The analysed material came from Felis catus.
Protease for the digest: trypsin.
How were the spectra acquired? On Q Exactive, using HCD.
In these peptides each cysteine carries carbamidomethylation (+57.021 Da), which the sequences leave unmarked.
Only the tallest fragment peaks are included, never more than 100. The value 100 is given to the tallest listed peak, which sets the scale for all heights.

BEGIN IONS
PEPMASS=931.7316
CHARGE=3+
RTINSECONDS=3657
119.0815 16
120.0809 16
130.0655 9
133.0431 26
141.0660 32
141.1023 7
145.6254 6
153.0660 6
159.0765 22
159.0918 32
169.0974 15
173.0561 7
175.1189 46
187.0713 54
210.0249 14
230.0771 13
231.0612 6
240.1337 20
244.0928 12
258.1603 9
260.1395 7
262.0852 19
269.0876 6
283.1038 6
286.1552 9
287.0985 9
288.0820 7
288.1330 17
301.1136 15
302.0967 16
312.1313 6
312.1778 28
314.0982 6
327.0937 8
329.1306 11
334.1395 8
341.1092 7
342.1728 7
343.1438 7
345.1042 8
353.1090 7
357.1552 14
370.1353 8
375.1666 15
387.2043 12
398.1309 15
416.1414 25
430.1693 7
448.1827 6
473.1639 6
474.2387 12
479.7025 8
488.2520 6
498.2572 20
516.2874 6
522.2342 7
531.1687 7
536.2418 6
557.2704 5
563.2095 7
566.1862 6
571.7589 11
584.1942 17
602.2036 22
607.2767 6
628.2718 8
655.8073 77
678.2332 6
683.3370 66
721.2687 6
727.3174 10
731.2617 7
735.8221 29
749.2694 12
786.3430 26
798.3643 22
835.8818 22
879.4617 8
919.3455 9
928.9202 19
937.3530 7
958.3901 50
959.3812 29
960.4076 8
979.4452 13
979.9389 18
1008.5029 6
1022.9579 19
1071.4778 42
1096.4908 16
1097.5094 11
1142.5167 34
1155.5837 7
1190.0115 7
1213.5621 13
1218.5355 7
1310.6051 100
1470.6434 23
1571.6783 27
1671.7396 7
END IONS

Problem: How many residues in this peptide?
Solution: It contains 25 residues.

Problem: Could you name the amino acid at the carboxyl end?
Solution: Arginine, i.e. R.

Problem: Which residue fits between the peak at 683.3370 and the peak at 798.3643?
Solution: The peaks are 115.0273 apart, matching aspartate (D) with residue mass 115.0269.

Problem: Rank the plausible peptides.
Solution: ADDGGGEFSTWVTCPAALCDGQWHR
Assignment confidence: 0.99

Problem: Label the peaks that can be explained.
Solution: 120.0809 = Imm-F, 133.0431 = Imm-C(cam), 141.1023 = int. PA-28, 159.0765 = a2, 159.0918 = Imm-W, 169.0974 = int. PA, 173.0561 = int. DG, 175.1189 = y1, 187.0713 = b2, 230.0771 = int. DGG, 231.0612 = int. DD, 240.1337 = int. PAA, 244.0928 = int. GGE, 258.1603 = int. WV-28, 260.1395 = int. TW-28, 262.0852 = int. TC, 286.1552 = int. WV, 287.0985 = int. DGGG, 288.0820 = int. DDG, 288.1330 = int. TW, 301.1136 = int. DGQ, 302.0967 = b3, 312.1778 = y2, 329.1306 = int. CPA, 334.1395 = int. GEF, 341.1092 = b4-18, 342.1728 = y5^2, 345.1042 = int. DDGG, 357.1552 = int. STW-18, 375.1666 = int. STW, 387.2043 = int. TWV, 398.1309 = b5-18, 416.1414 = b5, 473.1639 = b6, 479.7025 = y7^2, 488.2520 = int. TWVT, 498.2572 = y3, 522.2342 = int. FSTW, 536.2418 = y8^2, 571.7589 = y9^2, 584.1942 = b7-18, 602.2036 = b7, 607.2767 = y10^2, 628.2718 = int. PAALCD, 655.8073 = y11^2, 683.3370 = y5, 727.3174 = y12-17^2, 731.2617 = b8-18, 735.8221 = y12^2, 749.2694 = b8, 786.3430 = y13^2, 798.3643 = y6, 835.8818 = y14^2, 919.3455 = b10-18, 928.9202 = y15^2, 937.3530 = b10, 958.3901 = y7, 979.4452 = y16^2, 979.9389 = y16^2+i, 1022.9579 = y17^2, 1071.4778 = y8, 1096.4908 = y18^2, 1142.5167 = y9, 1213.5621 = y10, 1310.6051 = y11, 1470.6434 = y12, 1571.6783 = y13